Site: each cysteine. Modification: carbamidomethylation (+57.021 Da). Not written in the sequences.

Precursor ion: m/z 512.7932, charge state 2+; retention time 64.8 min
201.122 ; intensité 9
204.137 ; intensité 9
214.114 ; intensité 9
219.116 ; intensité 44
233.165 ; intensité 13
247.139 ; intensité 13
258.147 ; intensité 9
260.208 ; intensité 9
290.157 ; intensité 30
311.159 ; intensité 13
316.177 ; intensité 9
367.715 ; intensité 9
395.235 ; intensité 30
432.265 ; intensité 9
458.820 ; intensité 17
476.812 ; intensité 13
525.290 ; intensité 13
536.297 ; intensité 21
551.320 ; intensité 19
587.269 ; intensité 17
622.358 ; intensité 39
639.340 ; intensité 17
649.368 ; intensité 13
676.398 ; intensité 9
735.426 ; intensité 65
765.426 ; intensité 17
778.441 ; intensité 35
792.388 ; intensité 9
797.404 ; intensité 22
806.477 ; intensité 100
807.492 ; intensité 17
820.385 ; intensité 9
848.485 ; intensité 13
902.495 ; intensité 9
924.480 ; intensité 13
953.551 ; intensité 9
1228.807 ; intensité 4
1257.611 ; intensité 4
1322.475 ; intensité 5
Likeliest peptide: AFALAGVTFK (secure)
Molecular formula: C50H77N11O12; Error: -3.4 ppm; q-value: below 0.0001; Observed mass: 1023.572 Da; Order not fixed by the main ion series: A3-L4, G6-V7, T8-K10
Fragment assignments:
395.24: y3
551.32: y5
622.36: y6
806.48: y8
953.55: y9
219.12: b2
201.12: int VT
258.15: int GVT

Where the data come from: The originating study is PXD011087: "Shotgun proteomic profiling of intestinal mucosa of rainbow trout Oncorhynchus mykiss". The biological material was derived from Oncorhynchus mykiss. The sample: material: posterior intestinal mucosa; treatment: Yersinia ruckeri biotype 2 (A7959-11) bath exposure; time: 3 days post exposure; extract: FASP tryptic digest. The protease used was trypsin. Measurements were performed with TripleTOF 5600 as the instrument.